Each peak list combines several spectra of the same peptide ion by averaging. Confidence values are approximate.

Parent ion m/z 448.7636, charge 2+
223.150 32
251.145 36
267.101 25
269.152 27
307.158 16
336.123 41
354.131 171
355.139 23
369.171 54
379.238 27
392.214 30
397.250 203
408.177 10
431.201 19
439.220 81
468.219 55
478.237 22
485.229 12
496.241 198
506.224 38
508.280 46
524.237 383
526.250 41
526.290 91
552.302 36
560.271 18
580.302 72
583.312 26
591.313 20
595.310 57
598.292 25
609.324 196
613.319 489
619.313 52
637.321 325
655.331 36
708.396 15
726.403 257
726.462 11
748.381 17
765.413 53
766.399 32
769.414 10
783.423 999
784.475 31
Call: LGLSEHIK (prob. 99%)
PTMs: none | Bond coverage: 6 of 7
Peak labels: 223.150 int. HI-CO; 251.145 int. HI; 267.101 int. EH; 336.123 int. SEH-H2O; 354.131 int. SEH; 355.139 int. SEH M+1; 379.238 y3-H2O+; 392.214 y7++; 397.250 y3+; 508.280 y4-H2O+; 526.290 y4+; 595.310 y5-H2O+; 609.324 a6+; 613.319 y5+; 619.313 b6-H2O+; 637.321 b6+; 708.396 y6-H2O+; 726.403 y6+; 765.413 y7-H2O+; 766.399 y7-NH3+; 783.423 y7+

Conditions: Organism: Zea mays. MS/MS fragmentation: CID.